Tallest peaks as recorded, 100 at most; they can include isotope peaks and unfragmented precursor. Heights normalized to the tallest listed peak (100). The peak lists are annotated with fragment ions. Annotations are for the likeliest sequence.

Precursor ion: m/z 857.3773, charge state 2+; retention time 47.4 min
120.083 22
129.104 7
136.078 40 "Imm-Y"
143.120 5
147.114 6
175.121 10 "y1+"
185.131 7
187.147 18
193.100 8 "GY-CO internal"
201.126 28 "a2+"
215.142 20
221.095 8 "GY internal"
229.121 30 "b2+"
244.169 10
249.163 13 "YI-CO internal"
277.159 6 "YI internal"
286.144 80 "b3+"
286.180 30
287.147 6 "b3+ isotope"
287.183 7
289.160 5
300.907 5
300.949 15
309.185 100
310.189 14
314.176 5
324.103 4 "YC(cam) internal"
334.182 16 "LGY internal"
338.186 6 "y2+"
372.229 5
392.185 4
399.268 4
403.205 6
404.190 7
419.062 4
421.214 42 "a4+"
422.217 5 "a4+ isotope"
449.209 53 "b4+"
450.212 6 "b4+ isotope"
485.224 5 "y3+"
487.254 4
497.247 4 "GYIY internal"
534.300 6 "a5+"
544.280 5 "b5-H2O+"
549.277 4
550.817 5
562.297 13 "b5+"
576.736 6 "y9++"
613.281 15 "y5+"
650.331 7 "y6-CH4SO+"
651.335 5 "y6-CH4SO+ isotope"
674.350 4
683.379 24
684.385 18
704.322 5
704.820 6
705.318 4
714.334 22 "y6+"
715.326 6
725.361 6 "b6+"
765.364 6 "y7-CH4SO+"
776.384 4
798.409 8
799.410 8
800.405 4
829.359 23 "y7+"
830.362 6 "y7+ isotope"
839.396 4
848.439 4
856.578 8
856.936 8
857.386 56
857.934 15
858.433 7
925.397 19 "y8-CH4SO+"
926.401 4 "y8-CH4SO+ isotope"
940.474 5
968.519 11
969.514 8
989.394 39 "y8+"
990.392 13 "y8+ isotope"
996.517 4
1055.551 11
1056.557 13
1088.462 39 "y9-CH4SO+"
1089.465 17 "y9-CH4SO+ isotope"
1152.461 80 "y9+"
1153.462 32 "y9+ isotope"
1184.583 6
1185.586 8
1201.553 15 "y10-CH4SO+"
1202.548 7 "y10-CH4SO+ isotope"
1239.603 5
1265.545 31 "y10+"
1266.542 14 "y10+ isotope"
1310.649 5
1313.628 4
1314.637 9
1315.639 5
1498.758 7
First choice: DLGYIYC(cam)DTGAM(ox)YR
Certainty: near certain, 99%
PTMs: carbamidomethylation on C7 and oxidation on M12; Molecular formula: C74H108N18O25S2; Precursor mass error: +13.2 ppm; Matched intensity: 57%; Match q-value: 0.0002; Taxon: Carnobacterium maltaromaticum; Precursor neutral mass: 1712.740 Da

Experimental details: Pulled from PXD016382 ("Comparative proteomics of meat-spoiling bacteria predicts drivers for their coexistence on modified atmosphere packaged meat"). The sample: material: bacterial cells; medium: meat simulation medium; time: exponential growth phase. Cleaved with trypsin. The fragmentation method was HCD, and the measurements were made on Q Exactive HF-X.